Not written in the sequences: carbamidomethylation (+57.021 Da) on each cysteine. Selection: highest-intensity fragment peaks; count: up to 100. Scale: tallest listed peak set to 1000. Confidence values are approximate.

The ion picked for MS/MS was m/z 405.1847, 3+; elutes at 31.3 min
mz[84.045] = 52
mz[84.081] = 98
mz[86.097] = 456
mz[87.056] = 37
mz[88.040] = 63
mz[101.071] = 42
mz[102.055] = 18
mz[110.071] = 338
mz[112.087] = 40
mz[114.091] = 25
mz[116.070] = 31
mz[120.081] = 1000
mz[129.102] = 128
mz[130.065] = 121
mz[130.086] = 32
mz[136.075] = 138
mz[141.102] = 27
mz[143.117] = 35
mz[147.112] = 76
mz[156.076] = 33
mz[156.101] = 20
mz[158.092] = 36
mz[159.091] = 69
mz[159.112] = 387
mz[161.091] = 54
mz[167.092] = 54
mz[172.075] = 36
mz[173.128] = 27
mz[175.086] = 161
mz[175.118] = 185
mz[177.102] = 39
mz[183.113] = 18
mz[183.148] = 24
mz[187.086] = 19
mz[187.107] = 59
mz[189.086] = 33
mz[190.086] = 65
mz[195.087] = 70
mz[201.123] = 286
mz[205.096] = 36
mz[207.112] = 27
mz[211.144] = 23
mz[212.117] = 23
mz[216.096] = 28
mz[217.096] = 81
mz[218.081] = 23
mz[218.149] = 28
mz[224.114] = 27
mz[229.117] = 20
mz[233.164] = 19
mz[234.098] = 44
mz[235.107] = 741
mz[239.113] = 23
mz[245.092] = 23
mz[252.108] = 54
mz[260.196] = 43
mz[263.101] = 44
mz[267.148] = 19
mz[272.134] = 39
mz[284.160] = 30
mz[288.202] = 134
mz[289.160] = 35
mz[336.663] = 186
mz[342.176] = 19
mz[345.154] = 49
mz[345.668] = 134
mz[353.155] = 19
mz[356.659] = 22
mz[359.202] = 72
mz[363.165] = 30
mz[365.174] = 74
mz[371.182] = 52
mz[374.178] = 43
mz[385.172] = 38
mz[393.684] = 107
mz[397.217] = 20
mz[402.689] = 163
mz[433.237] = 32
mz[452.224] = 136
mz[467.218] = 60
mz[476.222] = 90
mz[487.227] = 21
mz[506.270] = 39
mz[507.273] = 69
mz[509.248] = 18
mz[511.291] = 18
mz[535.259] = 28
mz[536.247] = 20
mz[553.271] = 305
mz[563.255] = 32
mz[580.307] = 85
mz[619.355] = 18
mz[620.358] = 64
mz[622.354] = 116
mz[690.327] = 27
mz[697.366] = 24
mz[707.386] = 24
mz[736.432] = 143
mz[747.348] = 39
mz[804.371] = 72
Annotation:
mz,ion
175.118,y1 +R
289.160,y2 +N
452.224,y3 +Y
553.271,y4 +T
690.327,y5 +H
345.668,y5++
747.348,y6 +G
374.178,y6++
804.371,y7 +G
402.689,y7++
476.222,y8++ +F
263.101,b2 +DF
158.092,y1-NH3
272.134,y2-NH3
535.259,y4-H2O
536.247,y4-NH3
336.663,y5-H2O++
365.174,y6-H2O++
393.684,y7-H2O++
467.218,y8-H2O++
245.092,b2-H2O
88.040,a1
235.107,a2
167.092,GH-CO internal
177.102,FG-CO internal
195.087,GH internal
205.096,FG internal
239.113,HT internal
252.108,GGH internal
353.155,GGHT internal
87.056,imm. N
110.071,imm. H
112.087,imm. R-NH3
120.081,imm. F
136.075,imm. Y
Candidate peptides:
  DFFGGHTYNR 99%
Modified residues: none; Chemical formula: C55H72N16O16; Monoisotopic mass: 1212.5312 Da; Precursor mass error: +0.9 ppm; Matched intensity: 53%; Backbone bonds with an ion: 8 of 9; Protein match: 6-phosphogluconate dehydrogenase, decarboxylating (PTTT1_LOCUS53781, A0A8J9TGI3); Observed mass: 1212.532 Da

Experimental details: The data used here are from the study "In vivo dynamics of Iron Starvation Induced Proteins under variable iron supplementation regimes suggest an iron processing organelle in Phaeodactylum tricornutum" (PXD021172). The sample material stems from Phaeodactylum tricornutum. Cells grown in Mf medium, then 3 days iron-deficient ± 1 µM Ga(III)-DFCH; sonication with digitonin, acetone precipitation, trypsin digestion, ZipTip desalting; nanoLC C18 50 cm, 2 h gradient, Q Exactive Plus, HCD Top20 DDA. Recorded for this sample: material: cells. Protease used: trypsin. Recorded on Q Exactive Plus.